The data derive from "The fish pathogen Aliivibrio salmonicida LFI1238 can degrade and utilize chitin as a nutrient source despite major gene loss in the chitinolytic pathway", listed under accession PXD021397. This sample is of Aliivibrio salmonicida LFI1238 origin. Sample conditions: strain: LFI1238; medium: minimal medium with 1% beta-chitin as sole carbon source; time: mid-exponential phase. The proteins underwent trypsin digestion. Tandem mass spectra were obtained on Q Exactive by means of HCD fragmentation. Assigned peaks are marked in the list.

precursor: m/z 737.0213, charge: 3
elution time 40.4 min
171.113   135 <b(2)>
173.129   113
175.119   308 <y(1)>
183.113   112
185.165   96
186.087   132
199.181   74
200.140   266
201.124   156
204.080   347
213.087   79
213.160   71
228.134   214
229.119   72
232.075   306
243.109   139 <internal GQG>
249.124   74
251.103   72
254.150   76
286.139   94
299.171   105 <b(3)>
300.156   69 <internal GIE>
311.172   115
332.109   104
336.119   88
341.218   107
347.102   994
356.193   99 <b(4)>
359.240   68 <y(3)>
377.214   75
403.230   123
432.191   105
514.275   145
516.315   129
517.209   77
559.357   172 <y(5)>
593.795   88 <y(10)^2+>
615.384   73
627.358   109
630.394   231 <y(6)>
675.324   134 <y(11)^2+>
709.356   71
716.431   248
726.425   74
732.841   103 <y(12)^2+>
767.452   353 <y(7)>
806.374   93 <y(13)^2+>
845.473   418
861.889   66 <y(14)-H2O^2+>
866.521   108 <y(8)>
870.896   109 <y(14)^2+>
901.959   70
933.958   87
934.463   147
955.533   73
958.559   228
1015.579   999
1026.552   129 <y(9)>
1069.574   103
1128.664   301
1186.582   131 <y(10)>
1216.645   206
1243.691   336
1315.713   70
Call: IGQGIEFDYC[+57.0215]C[+57.0215]VHASLALR
How sure: 99%
Mods: carbamidomethylation on C10 and carbamidomethylation on C11 | Formula: C96H149N27O29S2 | Calculated mass: 2208.0456 Da | Error: -1.6 ppm | Backbone bonds with an ion: 15 of 18 | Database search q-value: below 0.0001 | Protein: Carbamoyl phosphate synthase large chain (carB, B6END0) | Taxon: Aliivibrio salmonicida | Order taken from the database: I1-G2, S15-L16, A17-L18
Further peaks fit a co-eluting peptide: C[+57.0215]ADLGLETVIVER (2+), giving b(2) 232.075, b(3) 347.102, y(3) 403.230, y(4) 516.315, b(5) 517.209, y(5) 615.384, y(6) 716.431, y(7) 845.473, y(8) 958.559, y(9) 1015.579, y(10) 1128.664, y(11) 1243.691